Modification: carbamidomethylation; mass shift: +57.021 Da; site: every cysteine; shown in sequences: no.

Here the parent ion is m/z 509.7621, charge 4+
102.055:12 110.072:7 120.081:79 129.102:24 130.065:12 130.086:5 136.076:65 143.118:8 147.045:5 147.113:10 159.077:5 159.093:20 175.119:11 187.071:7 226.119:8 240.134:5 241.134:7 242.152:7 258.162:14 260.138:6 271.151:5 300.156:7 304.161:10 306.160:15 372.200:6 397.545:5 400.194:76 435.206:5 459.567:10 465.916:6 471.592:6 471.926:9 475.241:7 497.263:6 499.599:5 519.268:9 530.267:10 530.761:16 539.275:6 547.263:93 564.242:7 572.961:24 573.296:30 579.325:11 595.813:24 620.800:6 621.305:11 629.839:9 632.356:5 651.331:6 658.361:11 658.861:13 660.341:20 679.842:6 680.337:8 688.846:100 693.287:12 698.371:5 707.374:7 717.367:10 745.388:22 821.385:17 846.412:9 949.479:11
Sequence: TTVHHAFPVVTENRGNEK
Est. probability: 0.60
Precursor neutral mass: 2035.019 Da
Ions assigned: y1 at 147.113 | y6 at 717.367 | y7 at 846.412 | y10++ at 573.296 | b11++ at 595.813 | b11+++ at 397.545 | b12++ at 660.341 | y1-H2O at 129.102 | y1-NH3 at 130.086 | b12-H2O++ at 651.331 | internal ENR at 400.194 | internal TVHH at 475.241 | imm(E) at 102.055 | imm(H) at 110.072 | imm(F) at 120.081

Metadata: Sample from Mus musculus. Sample conditions: genotype: wild type; health: healthy. For digestion, trypsin was used. Mass spectrometer: Q Exactive HF-X. Fragmentation method: HCD.